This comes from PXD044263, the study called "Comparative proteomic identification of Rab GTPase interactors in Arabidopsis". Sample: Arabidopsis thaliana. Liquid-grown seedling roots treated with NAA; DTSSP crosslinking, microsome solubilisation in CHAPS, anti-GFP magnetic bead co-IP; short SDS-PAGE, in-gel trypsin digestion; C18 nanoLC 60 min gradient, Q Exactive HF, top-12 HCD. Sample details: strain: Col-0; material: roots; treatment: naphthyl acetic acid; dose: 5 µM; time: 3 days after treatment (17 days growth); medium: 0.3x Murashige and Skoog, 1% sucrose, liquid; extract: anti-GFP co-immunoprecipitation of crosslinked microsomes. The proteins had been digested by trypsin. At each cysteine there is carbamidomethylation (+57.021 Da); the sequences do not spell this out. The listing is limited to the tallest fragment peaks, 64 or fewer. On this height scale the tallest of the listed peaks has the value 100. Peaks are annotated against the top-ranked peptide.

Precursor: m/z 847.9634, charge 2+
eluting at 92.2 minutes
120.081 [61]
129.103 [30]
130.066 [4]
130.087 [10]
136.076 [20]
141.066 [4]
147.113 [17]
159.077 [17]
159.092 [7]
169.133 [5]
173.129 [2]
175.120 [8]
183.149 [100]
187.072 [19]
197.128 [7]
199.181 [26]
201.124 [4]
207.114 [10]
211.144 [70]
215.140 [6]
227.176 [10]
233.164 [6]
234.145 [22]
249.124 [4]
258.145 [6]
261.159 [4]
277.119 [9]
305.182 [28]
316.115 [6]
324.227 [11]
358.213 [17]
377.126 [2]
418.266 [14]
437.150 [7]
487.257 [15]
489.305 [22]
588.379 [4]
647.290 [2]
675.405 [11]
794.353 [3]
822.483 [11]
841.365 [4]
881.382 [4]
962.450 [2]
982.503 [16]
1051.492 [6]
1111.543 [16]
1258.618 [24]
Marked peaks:
| m/z | ion |
|---|---|
| 120.08 | immonium F |
| 129.10 | y1-H2O |
| 130.09 | y1-NH3 |
| 141.07 | int. AS-H2O |
| 147.11 | y1 |
| 159.08 | int. AS |
| 183.15 | int. LP-CO |
| 199.18 | a2 |
| 211.14 | int. LP |
| 227.18 | b2 |
| 233.16 | int. LF-CO |
| 234.15 | y2 |
| 249.12 | int. FE-CO |
| 258.15 | int. SVA |
| 261.16 | int. LF |
| 277.12 | int. FE |
| 305.18 | y3 |
| 324.23 | b3 |
| 358.21 | int. PLF |
| 418.27 | y4 |
| 437.15 | int. FEC |
| 487.26 | int. PLFE |
| 489.31 | y5 |
| 588.38 | y6 |
| 647.29 | int. PLFEC |
| 675.41 | y7 |
| 794.35 | int. PLFECF |
| 822.48 | y8 |
| 982.50 | y9 |
| 1111.54 | y10 |
| 1258.62 | y11 |
Proposed peptides:
#1 LLPLFECFSVAIASK (99%)
Monoisotopic mass: 1693.9113 Da; Mass error: +0.5 ppm; Explained intensity: 84%; Bond coverage: 13 of 14; Observed mass: 1693.912 Da; Residues whose order the peaks leave open: none